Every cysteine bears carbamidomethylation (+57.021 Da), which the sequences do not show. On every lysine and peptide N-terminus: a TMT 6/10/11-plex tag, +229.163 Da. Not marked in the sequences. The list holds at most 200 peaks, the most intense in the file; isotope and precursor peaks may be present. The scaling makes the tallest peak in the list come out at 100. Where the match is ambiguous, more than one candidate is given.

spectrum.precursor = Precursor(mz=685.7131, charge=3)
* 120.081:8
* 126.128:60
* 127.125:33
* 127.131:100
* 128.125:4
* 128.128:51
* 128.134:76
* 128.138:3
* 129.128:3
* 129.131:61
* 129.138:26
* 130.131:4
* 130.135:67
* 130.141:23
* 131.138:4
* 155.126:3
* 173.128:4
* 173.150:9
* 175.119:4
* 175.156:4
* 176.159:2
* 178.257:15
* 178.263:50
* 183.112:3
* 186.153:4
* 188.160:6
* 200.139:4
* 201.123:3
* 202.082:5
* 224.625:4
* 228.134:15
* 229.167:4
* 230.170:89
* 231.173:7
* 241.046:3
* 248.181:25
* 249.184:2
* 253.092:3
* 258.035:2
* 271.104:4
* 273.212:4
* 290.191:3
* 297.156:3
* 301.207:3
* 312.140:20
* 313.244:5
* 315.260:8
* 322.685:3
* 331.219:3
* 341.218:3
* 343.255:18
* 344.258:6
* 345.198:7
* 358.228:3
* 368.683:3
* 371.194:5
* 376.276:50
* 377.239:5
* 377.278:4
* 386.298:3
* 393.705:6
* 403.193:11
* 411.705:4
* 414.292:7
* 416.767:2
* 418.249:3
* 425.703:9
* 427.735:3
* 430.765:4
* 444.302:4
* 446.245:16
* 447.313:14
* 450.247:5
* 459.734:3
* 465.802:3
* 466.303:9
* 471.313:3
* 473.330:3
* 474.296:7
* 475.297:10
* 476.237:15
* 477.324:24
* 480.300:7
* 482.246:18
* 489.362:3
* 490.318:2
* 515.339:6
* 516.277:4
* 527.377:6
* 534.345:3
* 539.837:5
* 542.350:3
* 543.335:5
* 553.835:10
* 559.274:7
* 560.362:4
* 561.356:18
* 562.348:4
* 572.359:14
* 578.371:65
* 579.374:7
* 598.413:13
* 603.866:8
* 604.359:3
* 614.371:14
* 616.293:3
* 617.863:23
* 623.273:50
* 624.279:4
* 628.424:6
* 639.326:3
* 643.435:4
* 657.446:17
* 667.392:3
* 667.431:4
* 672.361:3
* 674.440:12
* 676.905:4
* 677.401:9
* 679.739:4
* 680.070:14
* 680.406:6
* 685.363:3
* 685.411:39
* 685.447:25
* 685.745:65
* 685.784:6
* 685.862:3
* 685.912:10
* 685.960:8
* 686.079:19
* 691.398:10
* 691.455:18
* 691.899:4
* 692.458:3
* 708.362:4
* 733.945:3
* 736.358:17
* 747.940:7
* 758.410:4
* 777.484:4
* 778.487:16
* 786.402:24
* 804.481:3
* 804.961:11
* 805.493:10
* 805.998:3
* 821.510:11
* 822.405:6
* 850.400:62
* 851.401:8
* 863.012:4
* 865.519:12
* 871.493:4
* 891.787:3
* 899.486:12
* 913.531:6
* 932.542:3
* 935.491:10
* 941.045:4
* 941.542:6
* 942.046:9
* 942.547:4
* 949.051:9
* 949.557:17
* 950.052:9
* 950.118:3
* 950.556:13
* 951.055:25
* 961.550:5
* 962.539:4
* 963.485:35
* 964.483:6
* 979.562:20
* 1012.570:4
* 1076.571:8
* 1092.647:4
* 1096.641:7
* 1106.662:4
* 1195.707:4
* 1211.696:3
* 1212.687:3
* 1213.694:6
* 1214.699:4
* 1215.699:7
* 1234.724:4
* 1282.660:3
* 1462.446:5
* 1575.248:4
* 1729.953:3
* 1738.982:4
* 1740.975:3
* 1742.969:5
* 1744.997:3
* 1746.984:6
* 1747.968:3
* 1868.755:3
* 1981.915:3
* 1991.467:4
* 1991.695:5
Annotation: 126.128 = reporter ion, 127.125 = reporter ion, 127.131 = reporter ion, 128.125 = reporter ion, 128.128 = reporter ion, 128.134 = reporter ion, 128.138 = reporter ion, 129.128 = reporter ion, 129.131 = reporter ion, 129.138 = reporter ion, 130.131 = reporter ion, 130.135 = reporter ion, 130.141 = reporter ion, 131.138 = reporter ion, 230.170 = whole tag, 231.173 = whole tag iso1, 341.218 = int(LNI), 345.198 = b1, 376.276 = y1, 377.278 = y1 iso1, 476.237 = b2, 477.324 = y2, 559.274 = b3-CH4SO, 560.362 = y3-H2O, 578.371 = y3, 579.374 = y3 iso1, 623.273 = b3, 624.279 = b3 iso1, 672.361 = b4-CH4SO, 691.455 = y4, 692.458 = y4 iso1, 708.362 = a4, 736.358 = b4, 778.487 = y5, 786.402 = b5-CH4SO, 822.405 = a5, 850.400 = b5, 851.401 = b5 iso1, 865.519 = y6, 899.486 = b6-CH4SO, 935.491 = a6, 961.550 = y7-H2O, 962.539 = y7-NH3, 963.485 = b6, 964.483 = b6 iso1, 979.562 = y7, 1012.570 = b7-CH4SO, 1076.571 = b7, 1092.647 = y8
First choice: DMM[Oxidation]LNIINSSITTK [98%]
Formula: C82[13C]8H157N19[15N]2O28S2
Calculated monoisotopic mass: 2054.1157 Da
Mass error: +0.8 ppm
Matched intensity: 50%
Protein: T-complex protein 1 subunit gamma (Cct3, G3HG83)
Order not shown by the fragments: none
Probably mixed in: TDGKVFQFLNAK, 3+, precursor 685.75. Ions: 446.245 = b2, 447.313 = y2, 561.356 = y3, 674.440 = y4, 821.510 = y5, 1096.641 = y7, 1106.662 = b6, 1195.707 = y8, 1234.724 = b7

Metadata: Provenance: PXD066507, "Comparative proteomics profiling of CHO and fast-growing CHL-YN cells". This one is from Cricetulus griseus. Experimental condition: tmt channels: CHO-K1-IgG cells, CHL-YN-IgG cells, lung tissue (triplicates); fraction: 23. Protease for the digest: trypsin. MS instrument: Orbitrap Fusion Lumos | fragmentation: HCD.